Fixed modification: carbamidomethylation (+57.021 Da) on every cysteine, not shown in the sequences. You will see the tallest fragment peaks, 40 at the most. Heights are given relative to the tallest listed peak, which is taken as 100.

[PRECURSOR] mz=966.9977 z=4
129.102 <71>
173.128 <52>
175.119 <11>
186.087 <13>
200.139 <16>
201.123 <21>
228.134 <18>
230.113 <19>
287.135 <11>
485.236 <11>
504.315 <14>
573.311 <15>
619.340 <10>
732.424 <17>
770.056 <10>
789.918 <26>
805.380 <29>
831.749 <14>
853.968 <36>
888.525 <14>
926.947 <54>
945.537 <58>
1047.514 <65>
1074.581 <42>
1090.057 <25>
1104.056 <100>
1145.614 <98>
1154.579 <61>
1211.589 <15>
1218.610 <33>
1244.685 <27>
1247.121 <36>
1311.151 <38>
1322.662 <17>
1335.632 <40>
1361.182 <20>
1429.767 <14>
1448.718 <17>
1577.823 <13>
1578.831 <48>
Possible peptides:
- SLDGAAAVDSADRSPRPTSAPAITQGQVAEGGVLDASAKK 0.90
PTMs: none; Matched intensity: 70%; Bonds covered: 13 of 39; Source protein: Protein 4.1 (EPB41, P11171)
Fragment ions:
129.102 <71> [y1-H2O]
173.128 <52> [a2]
175.119 <11> [n/a]
186.087 <13> [int. QG]
200.139 <16> [int. AK]
201.123 <21> [b2]
228.134 <18> [int. QV]
230.113 <19> [int. TQ]
287.135 <11> [int. TQG]
485.236 <11> [n/a]
504.315 <14> [y5]
573.311 <15> [y12²⁺]
619.340 <10> [y6]
732.424 <17> [y7]
770.056 <10> [b24³⁺]
789.918 <26> [n/a]
805.380 <29> [n/a]
831.749 <14> [b26³⁺]
853.968 <36> [n/a]
888.525 <14> [n/a]
926.947 <54> [n/a]
945.537 <58> [y10]
1047.514 <65> [b22²⁺]
1074.581 <42> [y11]
1090.057 <25> [n/a]
1104.056 <100> [b23²⁺]
1145.614 <98> [y12]
1154.579 <61> [b24²⁺]
1211.589 <15> [n/a]
1218.610 <33> [b25²⁺]
1244.685 <27> [y13]
1247.121 <36> [b26²⁺]
1311.151 <38> [b27²⁺]
1322.662 <17> [n/a]
1335.632 <40> [n/a]
1361.182 <20> [n/a]
1429.767 <14> [y15]
1448.718 <17> [n/a]
1577.823 <13> [n/a]
1578.831 <48> [n/a]

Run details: This sample is of Homo sapiens origin. Digested with trypsin. Fragmentation method: HCD.